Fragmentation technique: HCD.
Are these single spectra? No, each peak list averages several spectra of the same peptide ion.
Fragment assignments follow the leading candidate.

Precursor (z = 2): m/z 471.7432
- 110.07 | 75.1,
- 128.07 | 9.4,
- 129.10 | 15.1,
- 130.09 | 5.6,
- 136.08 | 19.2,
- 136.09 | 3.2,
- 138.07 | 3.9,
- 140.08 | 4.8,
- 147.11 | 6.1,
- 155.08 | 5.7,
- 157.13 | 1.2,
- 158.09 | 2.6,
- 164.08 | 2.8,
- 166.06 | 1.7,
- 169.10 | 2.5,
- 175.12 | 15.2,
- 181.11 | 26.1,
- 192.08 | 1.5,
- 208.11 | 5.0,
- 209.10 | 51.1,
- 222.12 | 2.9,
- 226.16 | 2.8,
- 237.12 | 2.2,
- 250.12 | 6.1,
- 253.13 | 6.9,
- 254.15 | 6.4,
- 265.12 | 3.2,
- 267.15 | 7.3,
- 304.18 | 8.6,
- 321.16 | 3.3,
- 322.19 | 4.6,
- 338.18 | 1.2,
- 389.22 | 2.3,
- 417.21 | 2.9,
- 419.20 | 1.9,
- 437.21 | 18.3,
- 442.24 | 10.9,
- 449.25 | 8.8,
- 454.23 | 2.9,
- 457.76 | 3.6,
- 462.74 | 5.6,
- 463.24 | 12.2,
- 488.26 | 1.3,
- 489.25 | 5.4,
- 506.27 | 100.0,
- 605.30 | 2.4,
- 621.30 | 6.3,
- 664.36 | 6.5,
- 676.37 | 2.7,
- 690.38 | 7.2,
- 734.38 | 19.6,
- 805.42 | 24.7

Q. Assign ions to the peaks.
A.
* 175.12 = y1 +R
* 338.18 = y2 +Y
* 506.27 = y4 +PA
* 621.30 = y5 +D
* 734.38 = y6 +I
* 805.42 = y7 +A
* 209.10 = b2 +HA
* 322.19 = b3 +I
* 437.21 = b4 +D
* 605.30 = b6 +PA
* 158.09 = y1-NH3
* 321.16 = y2-NH3
* 488.26 = y4-H2O
* 489.25 = y4-NH3
* 304.18 = b3-H2O
* 419.20 = b4-H2O
* 181.11 = a2
* 462.74 = parent-H2O++
* 169.10 = internal PA
* 110.07 = immonium H
* 136.08 = immonium Y

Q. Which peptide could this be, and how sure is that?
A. HAIDPAYR
Confidence: 99%
Other contenders: none in contention

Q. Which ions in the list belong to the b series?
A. b2, b3, b4 and b6.

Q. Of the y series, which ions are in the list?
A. y1, y2, y4, y5, y6 and y7.

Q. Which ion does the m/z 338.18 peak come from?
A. That peak, m/z 338.18, is y2: the last 2 residues (YR), charge 1+.